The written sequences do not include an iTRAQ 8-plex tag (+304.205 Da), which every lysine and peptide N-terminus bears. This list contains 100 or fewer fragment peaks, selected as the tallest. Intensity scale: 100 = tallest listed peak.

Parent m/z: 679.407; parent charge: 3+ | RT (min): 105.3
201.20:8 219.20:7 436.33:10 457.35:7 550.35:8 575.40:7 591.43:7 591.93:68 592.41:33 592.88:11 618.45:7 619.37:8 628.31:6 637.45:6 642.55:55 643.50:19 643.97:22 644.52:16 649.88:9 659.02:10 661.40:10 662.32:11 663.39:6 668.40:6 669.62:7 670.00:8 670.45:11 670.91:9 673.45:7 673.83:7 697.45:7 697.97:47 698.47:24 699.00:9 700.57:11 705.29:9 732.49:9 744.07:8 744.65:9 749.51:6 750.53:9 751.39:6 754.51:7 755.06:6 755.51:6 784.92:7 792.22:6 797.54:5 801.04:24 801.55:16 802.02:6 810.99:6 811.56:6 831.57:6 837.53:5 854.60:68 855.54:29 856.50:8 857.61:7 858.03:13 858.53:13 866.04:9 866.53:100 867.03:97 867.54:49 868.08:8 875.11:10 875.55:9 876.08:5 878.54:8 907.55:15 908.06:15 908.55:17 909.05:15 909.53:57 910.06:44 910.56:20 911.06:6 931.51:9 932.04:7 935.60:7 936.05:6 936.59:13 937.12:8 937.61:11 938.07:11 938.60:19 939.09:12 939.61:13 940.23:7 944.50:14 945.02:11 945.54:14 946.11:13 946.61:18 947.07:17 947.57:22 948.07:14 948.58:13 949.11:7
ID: MNSIKPDLIQLR (0.99)
PTMs: only the fixed ones; Explained intensity: 28%; Bond coverage: 10 of 11; Measured neutral mass: 2035.199 Da; Order taken from the database: P6-D7
Assignments: b1 436.33, b2 550.35, b5++ 591.93, b3-H2O 619.37, b3 637.45, y5 642.55, y5 13C 643.50, y8++ 643.97, b7++ 697.97, y9++ 700.57, b4-H2O 732.49, y10++ 744.07, b4 750.53, b8++ 754.51, y11++ 801.04, b9++ 810.99, y7 854.60, y7 13C 855.54, b10++ 875.11, b11++ 931.51

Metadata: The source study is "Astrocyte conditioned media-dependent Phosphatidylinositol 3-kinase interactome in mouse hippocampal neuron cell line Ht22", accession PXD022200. The biological material was derived from Mus musculus. Sample details: strain: Ht22; material: cells; extract: PI3K p85 immunoprecipitate; mixed channels: astrocyte conditioned media x3, cell-free media x3, blocking-peptide negative control. The protease here was trypsin. Mass spectrometer: Orbitrap Fusion. Fragmentation method: CID. Expect fragment mass errors of up to 0.5 m/z.